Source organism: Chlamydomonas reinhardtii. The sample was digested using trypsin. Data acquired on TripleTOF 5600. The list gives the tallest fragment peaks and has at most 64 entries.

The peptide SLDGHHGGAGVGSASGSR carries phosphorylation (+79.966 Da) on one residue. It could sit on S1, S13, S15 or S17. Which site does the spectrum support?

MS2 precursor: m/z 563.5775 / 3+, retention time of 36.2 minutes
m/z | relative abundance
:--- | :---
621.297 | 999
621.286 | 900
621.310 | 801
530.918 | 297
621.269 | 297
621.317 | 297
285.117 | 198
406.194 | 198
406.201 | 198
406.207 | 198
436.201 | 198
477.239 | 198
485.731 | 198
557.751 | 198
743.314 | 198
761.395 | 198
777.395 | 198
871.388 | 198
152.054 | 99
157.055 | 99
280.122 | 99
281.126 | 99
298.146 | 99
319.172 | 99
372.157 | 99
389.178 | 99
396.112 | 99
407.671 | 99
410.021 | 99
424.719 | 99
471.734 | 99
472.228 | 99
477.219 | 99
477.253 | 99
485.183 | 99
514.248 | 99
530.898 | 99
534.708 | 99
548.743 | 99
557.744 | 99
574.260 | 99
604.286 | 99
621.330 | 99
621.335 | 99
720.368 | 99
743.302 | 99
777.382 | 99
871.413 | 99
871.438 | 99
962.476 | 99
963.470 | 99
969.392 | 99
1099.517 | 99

b3 at 396.112, y10^2 at 424.719 and y7 at 621.297: consistent with S1, not with S13. What is seen for y4 at 406.207, y5 at 477.239 and y7 at 621.297 fits S1 and does not fit S15. Localization to S1 is in line with y4 at 406.207, y5 at 477.239 and y7 at 621.297; localization to S17 is not. The site turns out to be S1: S(ph)LDGHHGGAGVGSASGSR.

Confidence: very high
Fragment assignments: 319.172 is y3; 372.157 is b8-H3PO4^2; 389.178 is y4-NH3; 396.112 is b3; 406.207 is y4; 424.719 is y10^2; 436.201 is b10-H3PO4^2; 477.239 is y5; 485.183 is b10^2; 485.731 is b11-H3PO4^2; 514.248 is b12-H3PO4^2; 530.918 is precursor-H3PO4^3; 534.708 is b11^2; 557.751 is b13-H3PO4^2; 621.297 is y7; 720.368 is y8; 743.314 is b8-H3PO4; 777.382 is y9; 871.388 is b10-H3PO4; 962.476 is y12; 963.470 is y12 13C; 1099.517 is y13